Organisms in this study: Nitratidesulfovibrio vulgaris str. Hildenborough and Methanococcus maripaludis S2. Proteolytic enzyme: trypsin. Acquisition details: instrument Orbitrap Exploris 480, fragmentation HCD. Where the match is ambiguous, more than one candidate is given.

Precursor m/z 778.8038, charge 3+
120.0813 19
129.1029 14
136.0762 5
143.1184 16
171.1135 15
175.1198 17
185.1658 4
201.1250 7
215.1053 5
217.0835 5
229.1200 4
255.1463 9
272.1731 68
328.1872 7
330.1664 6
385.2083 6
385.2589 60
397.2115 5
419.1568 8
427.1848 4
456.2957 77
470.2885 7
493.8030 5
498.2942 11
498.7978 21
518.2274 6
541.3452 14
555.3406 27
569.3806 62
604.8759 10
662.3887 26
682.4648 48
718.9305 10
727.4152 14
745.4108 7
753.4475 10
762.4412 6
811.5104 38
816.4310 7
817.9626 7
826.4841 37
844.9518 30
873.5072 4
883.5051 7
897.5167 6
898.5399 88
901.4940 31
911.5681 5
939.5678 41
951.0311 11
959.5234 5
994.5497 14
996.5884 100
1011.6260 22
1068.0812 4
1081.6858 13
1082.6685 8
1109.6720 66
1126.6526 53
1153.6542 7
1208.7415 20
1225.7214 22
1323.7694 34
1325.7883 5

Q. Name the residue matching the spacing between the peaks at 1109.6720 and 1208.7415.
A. The gap comes to 99.0695. The residue that fits is valine (V), residue mass 99.0684.

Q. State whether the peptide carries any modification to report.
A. No, there is none to report.

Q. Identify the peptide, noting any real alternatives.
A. AVTLRGEVLGIVDLSELLALPR
Conf.: 99%
Close rivals: none

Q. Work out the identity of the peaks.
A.
* 175.1198 = y(1)
* 272.1731 = y(2)
* 385.2589 = y(3)
* 456.2957 = y(4)
* 569.3806 = y(5)
* 682.4648 = y(6)
* 811.5104 = y(7)
* 898.5399 = y(8)
* 1011.6260 = y(9)
* 1126.6526 = y(10)
* 1225.7214 = y(11)
* 171.1135 = b(2)
* 541.3452 = b(5)
* 727.4152 = b(7)
* 826.4841 = b(8)
* 939.5678 = b(9)
* 470.2885 = b(9)++
* 996.5884 = b(10)
* 498.7978 = b(10)++
* 1109.6720 = b(11)
* 555.3406 = b(11)++
* 1208.7415 = b(12)
* 604.8759 = b(12)++
* 1323.7694 = b(13)
* 662.3887 = b(13)++
* 718.9305 = b(14)++
* 762.4412 = b(15)++
* 883.5051 = b(17)++
* 255.1463 = y(2)-NH3
* 753.4475 = b(15)-H2O++
* 817.9626 = b(16)-H2O++
* 143.1184 = a(2)
* 911.5681 = a(9)
* 1081.6858 = a(11)
* 201.1250 = VT internal
* 215.1053 = VD internal
* 217.0835 = SE internal
* 229.1200 = EV internal
* 328.1872 = IVD internal
* 330.1664 = LSE internal
* 385.2083 = GIVD internal

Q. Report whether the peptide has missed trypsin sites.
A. Yes, 1: after R5.

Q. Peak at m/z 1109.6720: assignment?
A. The ion b(11) accounts for m/z 1109.6720: the first 11 residues (AVTLRGEVLGI), charge 1+.